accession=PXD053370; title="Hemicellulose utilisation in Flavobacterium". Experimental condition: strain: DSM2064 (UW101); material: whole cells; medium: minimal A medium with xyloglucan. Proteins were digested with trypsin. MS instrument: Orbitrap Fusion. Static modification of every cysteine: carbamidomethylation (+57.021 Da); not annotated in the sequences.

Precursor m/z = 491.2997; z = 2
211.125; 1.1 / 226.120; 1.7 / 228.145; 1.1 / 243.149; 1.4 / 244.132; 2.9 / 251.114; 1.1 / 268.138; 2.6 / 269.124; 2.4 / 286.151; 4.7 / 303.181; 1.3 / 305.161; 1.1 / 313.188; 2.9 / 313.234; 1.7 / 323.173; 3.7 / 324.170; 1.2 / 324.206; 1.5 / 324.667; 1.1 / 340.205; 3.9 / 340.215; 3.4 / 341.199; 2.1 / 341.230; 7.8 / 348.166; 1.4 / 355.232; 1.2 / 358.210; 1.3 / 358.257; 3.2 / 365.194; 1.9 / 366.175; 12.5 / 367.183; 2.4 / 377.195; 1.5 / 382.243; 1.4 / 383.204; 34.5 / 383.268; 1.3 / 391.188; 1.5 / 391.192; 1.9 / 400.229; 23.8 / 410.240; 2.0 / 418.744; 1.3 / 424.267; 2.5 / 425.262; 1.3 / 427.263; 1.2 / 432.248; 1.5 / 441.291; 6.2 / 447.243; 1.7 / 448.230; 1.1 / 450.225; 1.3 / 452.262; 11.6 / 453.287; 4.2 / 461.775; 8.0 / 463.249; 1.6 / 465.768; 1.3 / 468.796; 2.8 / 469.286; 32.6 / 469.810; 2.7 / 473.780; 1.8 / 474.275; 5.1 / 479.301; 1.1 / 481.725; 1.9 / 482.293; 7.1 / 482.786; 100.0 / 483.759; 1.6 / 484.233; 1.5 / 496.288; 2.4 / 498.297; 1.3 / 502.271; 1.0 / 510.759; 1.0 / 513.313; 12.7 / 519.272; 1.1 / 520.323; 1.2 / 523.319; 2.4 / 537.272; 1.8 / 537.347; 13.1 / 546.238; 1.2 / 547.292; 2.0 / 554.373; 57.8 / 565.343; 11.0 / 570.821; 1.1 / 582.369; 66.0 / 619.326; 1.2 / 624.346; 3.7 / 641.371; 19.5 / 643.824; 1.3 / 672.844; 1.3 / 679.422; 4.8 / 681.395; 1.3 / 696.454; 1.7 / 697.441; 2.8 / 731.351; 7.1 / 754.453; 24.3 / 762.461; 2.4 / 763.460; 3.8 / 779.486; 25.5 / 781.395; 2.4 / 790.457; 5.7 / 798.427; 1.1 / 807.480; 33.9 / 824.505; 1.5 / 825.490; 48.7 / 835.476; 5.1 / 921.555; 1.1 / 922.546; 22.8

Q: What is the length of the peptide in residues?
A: 8 residues.

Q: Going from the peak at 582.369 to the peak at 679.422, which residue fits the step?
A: The gap is 97.053, which matches proline (P), residue mass 97.053.

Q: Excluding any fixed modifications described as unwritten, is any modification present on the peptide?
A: No modifications to list.

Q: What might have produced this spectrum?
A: RALQIPQR
ID confidence: firm, 99%
Runners-up: none

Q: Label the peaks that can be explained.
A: int PQ (226.12), b2 (228.15), y2-NH3 (286.15), int ALQ (313.19), a3 (313.23), b6^2 (340.22), b3 (341.23), int LQI (355.23), y3-NH3 (383.20), y3 (400.23), a4 (441.29), b4-NH3 (452.26), b4 (469.29), parent-H2O^2 (482.29), parent-NH3^2 (482.79), y4-NH3 (496.29), y4 (513.31), a5 (554.37), b5-NH3 (565.34), b5 (582.37), y5-NH3 (624.35), y5 (641.37), b6 (679.42), y6 (754.45), a7 (779.49), b7-NH3 (790.46), b7 (807.48), y7 (825.49)

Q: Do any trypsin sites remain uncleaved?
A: Yes: after R1 (1 in all).

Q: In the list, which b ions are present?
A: b2, b3, b4, b5, b6 and b7.